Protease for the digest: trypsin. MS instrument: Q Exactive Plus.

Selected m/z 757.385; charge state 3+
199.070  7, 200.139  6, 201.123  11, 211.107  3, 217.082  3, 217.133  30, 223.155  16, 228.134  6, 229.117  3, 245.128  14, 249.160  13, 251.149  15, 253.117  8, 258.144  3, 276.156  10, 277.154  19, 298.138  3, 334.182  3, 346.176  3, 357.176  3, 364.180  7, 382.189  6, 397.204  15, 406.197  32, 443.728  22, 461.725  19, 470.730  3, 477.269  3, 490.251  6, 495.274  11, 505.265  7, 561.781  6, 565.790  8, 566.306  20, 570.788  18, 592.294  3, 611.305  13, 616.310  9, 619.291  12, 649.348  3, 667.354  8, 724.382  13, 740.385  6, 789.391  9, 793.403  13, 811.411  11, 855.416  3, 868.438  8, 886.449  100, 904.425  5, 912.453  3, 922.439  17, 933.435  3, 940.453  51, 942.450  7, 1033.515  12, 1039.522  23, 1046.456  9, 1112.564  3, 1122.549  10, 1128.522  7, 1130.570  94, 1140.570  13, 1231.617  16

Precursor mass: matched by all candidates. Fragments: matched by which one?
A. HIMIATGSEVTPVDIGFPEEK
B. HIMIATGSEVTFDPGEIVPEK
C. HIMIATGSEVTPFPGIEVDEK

Candidate C. Matches among the b and y ions: 19 for A, 18 for B and 24 for C.

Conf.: 0.99
Assigned peaks: 199.07 int SE-H2O, 201.12 int VT, 211.11 int EV-H2O, 217.08 int SE, 217.13 int PF-CO, 223.16 a2+, 229.12 int EV, 245.13 int PF, 251.15 b2+, 258.14 y2-H2O+, 276.16 y2+, 334.18 b6++, 346.18 int TPF, 364.18 b3-H2O+, 382.19 b3+, 397.20 b8-H2O++, 443.73 y8++, 461.73 b9-H2O++, 470.73 b9++, 490.25 y4+, 495.27 b4+, 561.78 b11-H2O++, 565.79 y10++, 566.31 b5+, 570.79 b11++, 611.31 int PGIEVD, 616.31 y11++, 619.29 y5+, 649.35 b6-H2O+, 667.35 b6+, 724.38 b7+, 789.39 y7+, 793.40 b8-H2O+, 811.41 b8+, 868.44 y8-H2O+, 886.45 y8+, 912.45 a9+, 922.44 b9-H2O+, 940.45 b9+, 1033.52 y9+, 1039.52 b10+, 1112.56 y10-H2O+, 1122.55 b11-H2O+, 1130.57 y10+, 1140.57 b11+, 1231.62 y11+